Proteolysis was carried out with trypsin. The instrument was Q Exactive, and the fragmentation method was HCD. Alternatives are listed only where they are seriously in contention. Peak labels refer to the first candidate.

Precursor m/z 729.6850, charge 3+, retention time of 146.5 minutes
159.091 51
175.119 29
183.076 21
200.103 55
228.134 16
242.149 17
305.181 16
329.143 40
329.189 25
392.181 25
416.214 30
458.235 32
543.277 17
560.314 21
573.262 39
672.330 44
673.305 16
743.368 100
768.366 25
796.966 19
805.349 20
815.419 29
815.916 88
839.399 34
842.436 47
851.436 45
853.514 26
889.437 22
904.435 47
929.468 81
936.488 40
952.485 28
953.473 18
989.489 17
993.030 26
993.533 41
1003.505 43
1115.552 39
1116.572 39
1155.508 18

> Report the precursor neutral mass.
In daltons, 2186.033, from (m/z − 1.00728) × 3.

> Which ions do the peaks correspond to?
immonium W	159.091
y1	175.119
b2-H2O	183.076
internal QL	242.149
b3	329.143
y3	329.189
y4	458.235
b5	543.277
y5	573.262
y6	672.330
y7	743.368
y8	842.436
y9	929.468
y10	1115.552

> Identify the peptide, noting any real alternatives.
AEQLTSADQQWSVAVDEGPR
Reliability: very likely

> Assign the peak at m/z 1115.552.
At m/z 1115.552: y10, corresponding to the last 10 residues (WSVAVDEGPR), charge 1+.

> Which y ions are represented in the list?
y1, y3, y4, y5, y6, y7, y8, y9 and y10.

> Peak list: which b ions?
b3 and b5.

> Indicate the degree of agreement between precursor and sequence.
From the calculated m/z, 729.6819, an error of +4.2 ppm follows.